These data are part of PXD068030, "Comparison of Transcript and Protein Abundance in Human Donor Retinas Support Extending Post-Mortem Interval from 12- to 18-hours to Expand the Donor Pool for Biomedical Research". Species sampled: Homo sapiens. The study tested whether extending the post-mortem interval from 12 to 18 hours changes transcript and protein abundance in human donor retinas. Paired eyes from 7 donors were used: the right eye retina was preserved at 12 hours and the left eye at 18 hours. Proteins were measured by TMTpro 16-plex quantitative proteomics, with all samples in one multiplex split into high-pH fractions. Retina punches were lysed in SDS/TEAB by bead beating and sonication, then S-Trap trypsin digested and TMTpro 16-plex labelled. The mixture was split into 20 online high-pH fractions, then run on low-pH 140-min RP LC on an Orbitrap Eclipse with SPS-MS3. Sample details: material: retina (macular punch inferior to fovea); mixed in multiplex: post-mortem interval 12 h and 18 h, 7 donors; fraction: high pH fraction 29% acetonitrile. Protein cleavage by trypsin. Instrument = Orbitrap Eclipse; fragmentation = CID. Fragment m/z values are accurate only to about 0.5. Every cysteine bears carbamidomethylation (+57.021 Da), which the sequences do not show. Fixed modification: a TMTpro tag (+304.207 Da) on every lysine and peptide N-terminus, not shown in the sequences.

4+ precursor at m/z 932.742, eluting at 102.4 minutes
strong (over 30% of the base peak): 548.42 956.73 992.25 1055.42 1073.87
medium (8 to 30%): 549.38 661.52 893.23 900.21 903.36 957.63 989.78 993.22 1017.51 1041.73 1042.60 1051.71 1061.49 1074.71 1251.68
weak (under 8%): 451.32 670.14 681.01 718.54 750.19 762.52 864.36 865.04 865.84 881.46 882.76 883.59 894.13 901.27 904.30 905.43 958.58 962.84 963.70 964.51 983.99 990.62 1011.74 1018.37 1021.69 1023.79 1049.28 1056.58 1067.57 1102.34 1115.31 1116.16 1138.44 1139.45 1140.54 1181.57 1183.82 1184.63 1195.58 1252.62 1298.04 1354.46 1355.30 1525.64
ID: ADIIHACDIVEDAAIAYGYNNIQMTLPK - 0.99
Mods: only the fixed ones
Molecular formula: C153[13C]14H265N37[15N]4O50S2
Calculated monoisotopic mass: 3726.9246 Da
Explained intensity: 41%
Cleavages seen: 11 of 27
Protein: Phenylalanine--tRNA ligase beta subunit (FARSB, Q9NSD9)
Protein positions: 356-383
Precursor neutral mass: 3726.939 Da
Ion assignments: 451.32: y1; 548.42: y2; 661.52: y3; 762.52: y4; 1021.69: y6; 900.21: b14++; 956.73: b15++; 992.25: b16++; 1073.87: b17++; 1102.34: b18++; 1183.82: b19++; 1354.46: b22++; 1067.57: b7-H2O; 549.38: y2 M+1